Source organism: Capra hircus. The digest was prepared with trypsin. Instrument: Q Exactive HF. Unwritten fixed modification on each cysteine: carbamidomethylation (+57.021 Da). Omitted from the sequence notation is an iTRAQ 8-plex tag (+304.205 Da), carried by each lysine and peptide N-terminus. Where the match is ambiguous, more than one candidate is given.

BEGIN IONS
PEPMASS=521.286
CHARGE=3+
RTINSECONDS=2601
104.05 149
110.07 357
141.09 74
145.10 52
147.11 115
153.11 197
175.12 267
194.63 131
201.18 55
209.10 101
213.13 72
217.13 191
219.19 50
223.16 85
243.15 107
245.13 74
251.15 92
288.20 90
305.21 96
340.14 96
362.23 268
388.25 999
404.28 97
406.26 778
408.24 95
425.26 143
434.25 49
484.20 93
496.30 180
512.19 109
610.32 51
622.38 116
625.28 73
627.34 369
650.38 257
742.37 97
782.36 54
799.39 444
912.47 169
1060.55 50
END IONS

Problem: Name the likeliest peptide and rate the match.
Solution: TPFLGDMAHIR
Conf.: 99%

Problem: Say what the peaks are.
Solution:
104.05	M immonium
110.07	H immonium
175.12	y(1)+
209.10	internal AH
213.13	y(3)++
217.13	internal PF-CO
223.16	internal HI-CO
245.13	internal PF
251.15	internal HI
288.20	y(2)+
340.14	internal MAH
406.26	b(1)+
408.24	y(3)-NH3+
425.26	y(3)+
496.30	y(4)+
610.32	y(5)-NH3+
622.38	a(3)+
627.34	y(5)+
650.38	b(3)+
742.37	y(6)+
782.36	y(7)-NH3+
799.39	y(7)+
912.47	y(8)+

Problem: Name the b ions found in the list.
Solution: b1 and b3.

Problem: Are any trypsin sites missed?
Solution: No missed cleavages.

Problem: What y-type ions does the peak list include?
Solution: y1, y2, y3, y4, y5, y6, y7 and y8.

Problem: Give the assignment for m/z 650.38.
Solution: The peak at m/z 650.38 is assigned to b(3)+, which represents the first 3 residues (TPF), charge 1+.